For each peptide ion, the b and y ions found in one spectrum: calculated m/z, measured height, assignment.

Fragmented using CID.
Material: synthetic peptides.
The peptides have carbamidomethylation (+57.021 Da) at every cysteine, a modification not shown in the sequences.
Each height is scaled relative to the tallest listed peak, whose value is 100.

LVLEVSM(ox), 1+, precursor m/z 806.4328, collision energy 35
253.09/4% "y2"
326.24/5% "b3"
352.15/17% "y3"
455.29/32% "b4"
481.20/14% "y4"
554.35/100% "b5"
594.28/55% "y5"
641.39/39% "b6"
693.35/14% "y6"

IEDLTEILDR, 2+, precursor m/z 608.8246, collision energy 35
175.12/2% "y1"
243.13/28% "b2"
290.15/20% "y2"
358.16/35% "b3"
403.23/32% "y3"
471.24/18% "b4"
487.76/2% "y8 2+"
516.31/36% "y4"
552.28/4% "y9 2+"
572.29/14% "b5"
645.36/43% "y5"
701.34/16% "b6"
746.40/76% "y6"
814.42/16% "b7"
859.49/18% "y7"
927.50/14% "b8"
974.52/100% "y8"
1042.53/4% "b9"
1103.56/8% "y9"

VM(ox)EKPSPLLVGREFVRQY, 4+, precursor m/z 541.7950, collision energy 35
182.08/2% "y1"
247.11/4% "b2"
344.67/1% "b6 2+"
376.15/2% "b3"
385.21/2% "y9 3+"
393.20/10% "b7 2+"
422.90/7% "y10 3+"
441.92/2% "b12 3+"
449.74/23% "b8 2+"
484.93/1% "b13 3+"
492.95/48% "y12 3+"
504.25/2% "b4"
506.28/10% "b9 2+"
521.96/6% "y13 3+"
527.78/17% "y8 2+"
554.31/4% "y14 3+"
555.82/2% "b10 2+"
577.31/52% "y9 2+"
597.01/5% "y15 3+"
619.01/2% "b16 3+"
633.85/74% "y10 2+"
640.02/32% "y16 3+"
661.70/4% "b17 3+"
688.33/7% "b6"
689.03/100% "y17 3+"
690.39/37% "y11 2+"
738.92/25% "y12 2+"
782.44/4% "y13 2+"
830.96/30% "y14 2+"
898.47/6% "b8"
1011.55/1% "b9"

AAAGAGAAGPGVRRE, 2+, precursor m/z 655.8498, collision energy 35
214.12/3% "b3"
271.14/10% "b4"
304.16/15% "y2"
342.18/10% "b5"
385.72/2% "y7 2+"
399.20/13% "b6"
421.24/16% "y8 2+"
456.75/5% "y9 2+"
470.24/20% "b7"
485.26/8% "y10 2+"
504.27/2% "b13 2+"
520.78/21% "y11 2+"
541.27/18% "b8"
549.29/21% "y12 2+"
559.33/7% "y4"
582.32/100% "b14 2+"
584.81/51% "y13 2+"
598.29/8% "b9"
616.35/5% "y5"
620.33/13% "y14 2+"
695.35/5% "b10"
713.41/7% "y6"
752.37/2% "b11"
770.43/14% "y7"
841.46/8% "y8"
851.44/4% "b12"
912.50/3% "y9"
969.52/4% "y10"
1007.54/18% "b13"
1097.58/2% "y12"

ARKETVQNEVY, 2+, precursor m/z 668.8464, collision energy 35
228.15/5% "b2"
281.15/3% "y2"
343.20/10% "b6 2+"
356.24/5% "b3"
407.23/2% "b7 2+"
410.19/2% "y3"
464.25/6% "b8 2+"
485.28/14% "b4"
524.24/2% "y4"
528.78/32% "b9 2+"
555.28/19% "y9 2+"
578.31/100% "b10 2+"
586.33/6% "b5"
652.29/4% "y5"
685.40/19% "b6"
813.46/22% "b7"
927.50/6% "b8"
1056.54/8% "b9"
1109.55/1% "y9"
1155.61/2% "b10"

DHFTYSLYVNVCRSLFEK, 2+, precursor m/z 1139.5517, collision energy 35
400.16/5% "b3"
423.22/7% "y3"
501.21/5% "b4"
536.31/4% "y4"
563.76/3% "b9 2+"
620.79/5% "b10 2+"
623.34/5% "y5"
664.27/7% "b5"
670.32/1% "b11 2+"
750.33/3% "b12 2+"
751.30/5% "b6"
764.40/4% "y12 2+"
779.44/5% "y6"
807.92/3% "y13 2+"
828.39/8% "b13 2+"
864.39/7% "b7"
871.90/8% "b14 2+"
889.45/4% "y14 2+"
928.44/8% "b15 2+"
939.47/14% "y7"
1001.98/20% "b16 2+"
1013.51/20% "y16 2+"
1027.45/14% "b8"
1038.54/5% "y8"
1066.50/34% "b17 2+"
1082.04/100% "y17 2+"
1126.52/9% "b9"
1152.58/13% "y9"
1240.56/8% "b10"
1251.65/14% "y10"
1339.63/11% "b11"
1414.71/20% "y11"
1499.66/3% "b12"
1527.80/5% "y12"
1614.83/18% "y13"
1777.89/5% "y14"
1855.88/9% "b15"
1878.94/11% "y15"

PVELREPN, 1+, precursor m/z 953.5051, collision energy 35
326.17/3% "b3"
439.26/7% "b4"
515.26/4% "y4"
595.36/42% "b5"
628.34/100% "y5"
724.40/60% "b6"
757.38/7% "y6"
821.45/23% "b7"
856.45/2% "y7"